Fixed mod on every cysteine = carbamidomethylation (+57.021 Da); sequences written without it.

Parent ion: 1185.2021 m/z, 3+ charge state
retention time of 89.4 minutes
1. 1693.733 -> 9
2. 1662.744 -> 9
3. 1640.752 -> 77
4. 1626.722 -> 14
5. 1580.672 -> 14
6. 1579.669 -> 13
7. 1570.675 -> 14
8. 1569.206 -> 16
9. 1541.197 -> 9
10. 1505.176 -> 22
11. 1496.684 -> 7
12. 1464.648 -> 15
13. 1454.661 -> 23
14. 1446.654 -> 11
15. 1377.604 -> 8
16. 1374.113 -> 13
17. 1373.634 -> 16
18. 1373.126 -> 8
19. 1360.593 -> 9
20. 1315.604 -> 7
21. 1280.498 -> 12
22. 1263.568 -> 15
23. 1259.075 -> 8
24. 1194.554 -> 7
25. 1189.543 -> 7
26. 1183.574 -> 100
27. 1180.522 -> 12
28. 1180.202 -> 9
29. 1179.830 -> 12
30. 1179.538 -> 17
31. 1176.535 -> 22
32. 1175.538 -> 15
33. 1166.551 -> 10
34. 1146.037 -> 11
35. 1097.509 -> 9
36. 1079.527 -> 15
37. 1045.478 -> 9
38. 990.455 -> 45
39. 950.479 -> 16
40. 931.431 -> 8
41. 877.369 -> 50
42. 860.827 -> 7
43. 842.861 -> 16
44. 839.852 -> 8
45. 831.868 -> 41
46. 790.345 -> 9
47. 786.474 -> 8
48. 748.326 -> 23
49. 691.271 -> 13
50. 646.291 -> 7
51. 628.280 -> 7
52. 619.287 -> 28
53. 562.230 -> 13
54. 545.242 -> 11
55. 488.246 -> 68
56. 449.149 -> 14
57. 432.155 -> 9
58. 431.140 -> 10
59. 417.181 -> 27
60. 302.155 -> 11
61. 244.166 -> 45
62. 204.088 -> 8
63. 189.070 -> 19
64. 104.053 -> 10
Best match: MGLDGATYDLEGHPQYLLDSNSWIEEMPSER
ID confidence: very strong, 99%
Mods: none
Calculated mass: 3552.5813 Da
Precursor mass error: +0.9 ppm
Intensity explained: 55%
Bonds covered: 21 of 30
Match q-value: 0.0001
Observed mass: 3552.584 Da
Peptide ends: one end was not made by the enzyme
Explained peaks: 488.246 [y4]; 877.369 [y7]; 990.455 [y8]; 619.287 [y5]; 417.181 [b4]; 1454.661 [y24^2]; 748.326 [y6]; 1505.176 [y25^2]; 1176.535 [y9]; 189.070 [b2]; 1179.538 [parent-17^3]; 1373.634 [y23^2 isotope]; 1569.206 [y27^2]; 1464.648 [y12]; 1263.568 [y10]; 1580.672 [y13 isotope]; 1626.722 [y28^2]; 1579.669 [y13]; 1180.522 [b22-18^2]; 302.155 [b3]; 1146.037 [b21^2]; 1446.654 [y12-18]; 545.242 [b6]; 104.053 [immonium M]; 790.345 [y13^2]; 1097.509 [y18^2]; 1360.593 [b13]; 1045.478 [b19^2]; 1377.604 [y11]; 931.431 [b17^2]; 1259.075 [y21^2]; 1373.126 [y23^2]; 1194.554 [y20^2]; 1189.543 [b22^2]; 1496.684 [y25-17^2]; 646.291 [b7]; 628.280 [b7-18]; 1315.604 [y22^2]

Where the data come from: The sample derives from Homo sapiens. Experimental condition: material: tracheal aspirate; clinical group: intubated premature infant with lung injury. enzyme=trypsin. The instrument in this experiment was Q Exactive; ions were fragmented by HCD.